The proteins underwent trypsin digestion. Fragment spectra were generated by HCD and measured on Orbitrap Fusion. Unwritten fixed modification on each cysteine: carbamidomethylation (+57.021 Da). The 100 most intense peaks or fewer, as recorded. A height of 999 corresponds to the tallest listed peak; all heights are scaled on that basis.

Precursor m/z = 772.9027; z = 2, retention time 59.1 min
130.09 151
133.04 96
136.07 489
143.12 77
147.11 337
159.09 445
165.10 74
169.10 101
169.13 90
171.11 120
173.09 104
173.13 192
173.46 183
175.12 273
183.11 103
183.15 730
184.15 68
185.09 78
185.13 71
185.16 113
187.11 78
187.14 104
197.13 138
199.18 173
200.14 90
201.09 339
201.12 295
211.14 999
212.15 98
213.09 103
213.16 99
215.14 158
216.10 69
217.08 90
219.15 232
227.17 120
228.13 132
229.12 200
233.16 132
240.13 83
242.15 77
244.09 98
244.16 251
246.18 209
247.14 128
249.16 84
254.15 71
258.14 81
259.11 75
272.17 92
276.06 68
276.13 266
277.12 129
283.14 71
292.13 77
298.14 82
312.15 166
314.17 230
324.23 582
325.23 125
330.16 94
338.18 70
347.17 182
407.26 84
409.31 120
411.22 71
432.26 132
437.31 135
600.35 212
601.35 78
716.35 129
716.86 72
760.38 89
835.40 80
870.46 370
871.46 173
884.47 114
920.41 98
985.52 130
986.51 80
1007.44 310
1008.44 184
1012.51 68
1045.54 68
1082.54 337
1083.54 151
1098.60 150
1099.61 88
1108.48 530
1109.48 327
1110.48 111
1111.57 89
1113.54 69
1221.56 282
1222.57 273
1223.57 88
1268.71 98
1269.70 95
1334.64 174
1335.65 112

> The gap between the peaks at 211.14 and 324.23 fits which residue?
Delta = 113.09; match: leucine or isoleucine (L/I) (residue mass 113.08).

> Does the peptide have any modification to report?
Nope.

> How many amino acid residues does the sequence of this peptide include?
It has 13 residues.

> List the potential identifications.
LPILTSCCPAWVK
Probability correct: 99%
Runners-up: none

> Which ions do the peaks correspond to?
130.09 = y1-NH3, 133.04 = imm(C(cam)), 147.11 = y1, 159.09 = imm(W), 183.15 = a2, 184.15 = a2 isotope, 211.14 = b2, 212.15 = b2 isotope, 246.18 = y2, 324.23 = b3, 325.23 = b3 isotope, 409.31 = a4, 432.26 = y3, 437.31 = b4, 600.35 = y5, 601.35 = y5 isotope, 716.35 = y12^2, 716.86 = y12^2 isotope, 760.38 = y6, 920.41 = y7, 1007.44 = y8, 1008.44 = y8 isotope, 1108.48 = y9, 1109.48 = y9 isotope, 1110.48 = y9 2nd isotope, 1113.54 = b10, 1221.56 = y10, 1222.57 = y10 isotope, 1223.57 = y10 2nd isotope, 1334.64 = y11, 1335.65 = y11 isotope